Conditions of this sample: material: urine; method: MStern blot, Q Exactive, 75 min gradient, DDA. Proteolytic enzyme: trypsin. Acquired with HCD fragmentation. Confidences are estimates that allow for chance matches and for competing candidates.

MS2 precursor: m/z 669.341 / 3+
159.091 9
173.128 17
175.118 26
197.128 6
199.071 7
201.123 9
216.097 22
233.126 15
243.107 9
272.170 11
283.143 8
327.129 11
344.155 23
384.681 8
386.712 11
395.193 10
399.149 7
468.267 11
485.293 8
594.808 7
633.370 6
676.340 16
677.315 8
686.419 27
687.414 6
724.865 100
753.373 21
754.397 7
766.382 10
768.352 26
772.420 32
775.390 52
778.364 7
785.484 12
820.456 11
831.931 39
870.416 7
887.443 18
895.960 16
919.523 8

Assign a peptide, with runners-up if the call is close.
TNQLTPYSTIDTWPGRR
Chance of being right: 0.99
Runners-up: none

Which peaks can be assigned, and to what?
159.091 → immonium W
175.118 → y1
199.071 → b2-NH3
216.097 → b2
243.107 → int NQ
327.129 → b3-NH3
344.155 → b3
386.712 → y6^2
468.267 → y4-NH3
485.293 → y4
594.808 → y10^2
676.340 → y11^2
677.315 → int PYSTID
724.865 → y12^2
766.382 → y13-H2O^2
772.420 → y6
775.390 → y13^2
831.931 → y14^2
870.416 → y7-NH3
887.443 → y7
895.960 → y15^2

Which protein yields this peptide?
Uroplakin-3a (UPK3A, O75631), residues 188 to 204.

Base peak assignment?
m/z 724.865 is identified as y12^2, representing the last 12 residues (PYSTIDTWPGRR), charge 2+.

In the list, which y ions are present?
y1, y4, y6, y7, y10, y11, y12, y13, y14 and y15.

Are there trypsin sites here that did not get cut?
1 missed: after R16.